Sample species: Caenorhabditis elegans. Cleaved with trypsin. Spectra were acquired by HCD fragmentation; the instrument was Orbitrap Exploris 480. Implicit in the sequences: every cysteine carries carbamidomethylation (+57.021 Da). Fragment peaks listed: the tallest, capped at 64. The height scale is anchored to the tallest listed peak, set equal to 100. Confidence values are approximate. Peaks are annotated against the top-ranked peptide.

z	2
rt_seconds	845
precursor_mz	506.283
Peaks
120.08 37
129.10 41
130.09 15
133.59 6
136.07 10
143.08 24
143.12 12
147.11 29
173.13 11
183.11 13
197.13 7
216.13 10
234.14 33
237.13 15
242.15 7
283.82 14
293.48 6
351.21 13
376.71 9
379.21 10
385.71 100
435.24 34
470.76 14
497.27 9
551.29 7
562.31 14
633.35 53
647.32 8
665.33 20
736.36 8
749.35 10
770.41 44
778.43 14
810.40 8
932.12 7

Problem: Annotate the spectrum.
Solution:
  147.11 y1
  234.14 y2
  562.31 y5
  633.35 y6
  770.41 y7
  385.71 y7^2
  435.24 y8^2
  470.76 y9^2
  143.08 b2
  242.15 b3
  379.21 b4
  551.29 b6
  665.33 b7
  129.10 y1-18
  130.09 y1-17
  216.13 y2-18
  647.32 b7-18
  351.21 a4
  497.27 precursor-18^2
  237.13 int VH

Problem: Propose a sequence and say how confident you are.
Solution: AAVHATNLSK (confidence 0.99)